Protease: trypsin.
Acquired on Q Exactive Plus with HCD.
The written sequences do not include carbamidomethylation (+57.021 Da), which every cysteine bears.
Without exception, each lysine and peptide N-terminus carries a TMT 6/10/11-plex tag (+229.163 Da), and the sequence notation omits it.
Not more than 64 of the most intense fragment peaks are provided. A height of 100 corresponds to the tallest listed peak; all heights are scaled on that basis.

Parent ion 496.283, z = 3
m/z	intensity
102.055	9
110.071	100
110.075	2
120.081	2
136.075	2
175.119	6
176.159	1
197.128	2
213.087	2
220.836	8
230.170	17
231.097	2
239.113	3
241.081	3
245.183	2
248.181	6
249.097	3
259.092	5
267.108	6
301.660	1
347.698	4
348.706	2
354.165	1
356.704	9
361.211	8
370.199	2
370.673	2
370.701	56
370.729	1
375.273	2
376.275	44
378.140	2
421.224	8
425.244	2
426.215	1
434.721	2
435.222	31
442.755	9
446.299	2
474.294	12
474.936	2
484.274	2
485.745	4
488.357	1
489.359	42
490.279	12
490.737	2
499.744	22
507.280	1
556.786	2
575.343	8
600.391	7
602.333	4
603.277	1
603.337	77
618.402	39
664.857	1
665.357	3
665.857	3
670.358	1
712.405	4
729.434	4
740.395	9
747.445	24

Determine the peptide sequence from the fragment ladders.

Taking the precursor at m/z 496.283 with its charge of 3+, we get a neutral mass of 1485.827 Da.

Start at 19.018 (water plus a proton) and follow the y series from the C-terminus:
y1 376.275: +357.257 = K(+229.16)
y2 489.359: +113.084 = L/I
y3 618.402: +129.043 = E
y4 747.445: +129.043 = E
End of the y ladder to MH+: 739.39 = an unresolved gap

b fragments, read from the N-terminus, starting with one proton (1.007):
b1 361.211: +360.204 = M with the terminal +229.16
b2 474.294: +113.083 = L/I
b3 603.337: +129.043 = E
b4 740.395: +137.058 = H

This spectrum was matched to MLEHEELK, which has a computed mass of 1485.827 Da. Caveat: nothing in these steps tells L from I.

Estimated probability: 99%
Fragment assignments:
- Imm-H, 110.071
- b3+, 603.337
- b4++, 370.701
- y1+, 376.275
- y2+, 489.359
- y3+, 618.402
- b5++, 435.222
- y4+, 747.445
- b6++, 499.744
- whole tag, 230.170
- precursor-H2O+++, 490.279
- b2+, 474.294
- Imm-E, 102.055
- b4+, 740.395
- y5++, 442.755
- a3+, 575.343
- b1+, 361.211
- y3-H2O+, 600.391
- internal-EH, 267.108
- internal-EE, 259.092
- a4+, 712.405
- y4-H2O+, 729.434
- internal-EH-H2O, 249.097
- internal-EE-H2O, 241.081
- internal-EH-CO, 239.113
- y2++, 245.183
- a2+, 446.299
- b6-H2O++, 490.737
- internal-EE-CO, 231.097
- b5-H2O++, 426.215
- y6++, 507.280